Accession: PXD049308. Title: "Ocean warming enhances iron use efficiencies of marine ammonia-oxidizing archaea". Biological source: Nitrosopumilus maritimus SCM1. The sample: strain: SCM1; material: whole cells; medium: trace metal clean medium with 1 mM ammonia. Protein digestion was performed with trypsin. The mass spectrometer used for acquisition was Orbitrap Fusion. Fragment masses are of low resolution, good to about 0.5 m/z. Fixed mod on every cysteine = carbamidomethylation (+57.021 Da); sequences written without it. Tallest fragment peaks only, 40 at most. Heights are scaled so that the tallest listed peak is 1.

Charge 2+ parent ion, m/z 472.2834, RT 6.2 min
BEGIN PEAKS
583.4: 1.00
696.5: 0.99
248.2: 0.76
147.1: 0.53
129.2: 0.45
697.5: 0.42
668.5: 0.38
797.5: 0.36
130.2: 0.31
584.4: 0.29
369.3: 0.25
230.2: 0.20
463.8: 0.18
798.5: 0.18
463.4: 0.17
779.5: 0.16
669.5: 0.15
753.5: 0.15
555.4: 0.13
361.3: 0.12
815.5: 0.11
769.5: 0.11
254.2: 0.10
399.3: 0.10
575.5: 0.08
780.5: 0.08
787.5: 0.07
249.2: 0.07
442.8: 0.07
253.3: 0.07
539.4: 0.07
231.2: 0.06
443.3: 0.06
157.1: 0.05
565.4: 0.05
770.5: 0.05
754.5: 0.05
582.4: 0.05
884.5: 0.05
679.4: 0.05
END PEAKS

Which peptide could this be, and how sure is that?
RPDTIITK (almost certain, 99%)

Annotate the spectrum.
147.1: y1+ +K
248.2: y2+ +T
361.3: y3+ +I
575.5: y5+ +TI
787.5: y7+ +PD
254.2: b2+ +RP
369.3: b3+ +D
583.4: b5+ +TI
696.5: b6+ +I
797.5: b7+ +T
399.3: b7++
230.2: y2-H2O+
565.4: b5-H2O+
679.4: b6-NH3+
779.5: b7-H2O+
129.2: a1+
555.4: a5+
769.5: y7-H2O+ or a7+
463.4: precursor-H2O++
584.4: b5+ isotope
697.5: b6+ isotope
798.5: b7+ isotope

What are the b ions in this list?
b2, b3, b5, b6 and b7.

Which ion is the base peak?
The annotation at m/z 583.4 is b5+, which stands for the first 5 residues (RPDTI), charge 1+.